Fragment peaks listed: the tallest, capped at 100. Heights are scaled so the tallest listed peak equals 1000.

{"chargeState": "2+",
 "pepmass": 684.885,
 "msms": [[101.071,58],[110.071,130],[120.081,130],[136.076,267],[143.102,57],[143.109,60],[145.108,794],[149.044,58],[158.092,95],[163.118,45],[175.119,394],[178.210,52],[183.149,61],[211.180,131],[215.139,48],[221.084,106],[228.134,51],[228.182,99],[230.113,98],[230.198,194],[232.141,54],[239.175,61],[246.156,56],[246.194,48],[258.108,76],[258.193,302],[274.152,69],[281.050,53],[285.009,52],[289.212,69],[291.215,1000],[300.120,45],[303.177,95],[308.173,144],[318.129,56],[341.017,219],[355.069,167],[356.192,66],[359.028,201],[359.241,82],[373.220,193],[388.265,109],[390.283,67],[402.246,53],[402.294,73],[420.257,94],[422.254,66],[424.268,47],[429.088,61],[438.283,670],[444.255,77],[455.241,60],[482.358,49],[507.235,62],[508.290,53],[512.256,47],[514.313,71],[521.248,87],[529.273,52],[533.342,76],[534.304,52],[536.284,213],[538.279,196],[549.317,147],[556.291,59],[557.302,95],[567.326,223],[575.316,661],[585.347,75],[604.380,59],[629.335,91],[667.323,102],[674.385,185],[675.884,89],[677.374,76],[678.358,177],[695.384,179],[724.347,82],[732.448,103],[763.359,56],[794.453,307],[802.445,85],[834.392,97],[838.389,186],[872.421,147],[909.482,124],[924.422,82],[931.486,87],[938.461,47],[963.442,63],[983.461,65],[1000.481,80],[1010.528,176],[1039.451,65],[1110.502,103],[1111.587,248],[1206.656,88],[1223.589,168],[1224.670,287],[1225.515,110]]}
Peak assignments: y1 +K(itraq4) 291.215, y2 +F 438.283, y3 +E 567.326, y4 +Q 695.384, y5 +V 794.453, y6 +D 909.482, y6(2+) 455.241, y7 +T 1010.528, y8(2+) +T 556.291, b1 +(itraq4)-L 258.193, b2 +T 359.241, b4 +TD 575.316, b5 +V 674.385, b6 +Q 802.445, b7 +E 931.486, y3-H2O 549.317, y4-H2O 677.374, y4-NH3 678.358, b4-H2O 557.302, a1 230.198, precursor-H2O(2+) 675.884, TTD-H2O internal 300.120, TTD internal 318.129, Q immonium 101.071, F immonium 120.081, tag ion 145.108
Putative peptide: (itraq4)-LTTDVQEFK(itraq4)
Conf.: 99%
PTMs: an iTRAQ 4-plex tag on the N-terminus and an iTRAQ 4-plex tag on K9 | Formula: C56[13C]6H101N13[15N]2O19 | From protein: Mitochondrial potassium channel ATP-binding subunit (Abcb8, Q9CXJ4) | Protein positions: 237-245 | Protein's organism: Mus musculus | Measured neutral mass: 1367.755 Da | Order not fixed by the main ion series: none

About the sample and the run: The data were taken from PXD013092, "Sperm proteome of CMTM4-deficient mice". Sample organism: Mus musculus. Recorded for this sample: material: sperm; itraq mix: Cmtm4 knockout and wild type. The digest was prepared with trypsin. Instrument of acquisition: Q Exactive.